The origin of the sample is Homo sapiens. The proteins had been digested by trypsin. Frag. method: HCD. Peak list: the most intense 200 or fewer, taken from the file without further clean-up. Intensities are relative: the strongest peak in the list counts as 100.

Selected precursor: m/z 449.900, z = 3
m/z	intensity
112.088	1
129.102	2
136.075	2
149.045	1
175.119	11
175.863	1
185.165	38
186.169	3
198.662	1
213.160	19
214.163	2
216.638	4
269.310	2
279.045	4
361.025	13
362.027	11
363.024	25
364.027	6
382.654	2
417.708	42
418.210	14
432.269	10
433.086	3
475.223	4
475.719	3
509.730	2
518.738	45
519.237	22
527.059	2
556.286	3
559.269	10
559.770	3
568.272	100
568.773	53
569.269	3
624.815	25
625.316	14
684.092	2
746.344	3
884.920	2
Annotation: 568.272: y10 2+ | 568.773: y10 2+ iso1 | 518.738: y9 2+ | 417.708: y7 2+ | 185.165: a2 | 624.815: y11 2+ | 519.237: y9 2+ iso1 | 213.160: b2 | 625.316: y11 2+ iso1 | 418.210: y7 2+ iso1 | 175.119: y1 | 559.269: y10-H2O 2+ | 432.269: y3 | 216.638: y3 2+ | 475.223: y8 2+ | 559.770: y10-H2O 2+ iso1 | 746.344: y6-NH3 | 186.169: a2 iso1 | 509.730: y9-H2O 2+ | 214.163: b2 iso1 | 112.088: imm R-NH3
Putative peptide: VLVSN(deam)ASEDTRR
Conf.: 0.99
Elemental formula: C54H94N18O22
Share of listed intensity explained: 83%
Neutral mass: 1346.678 Da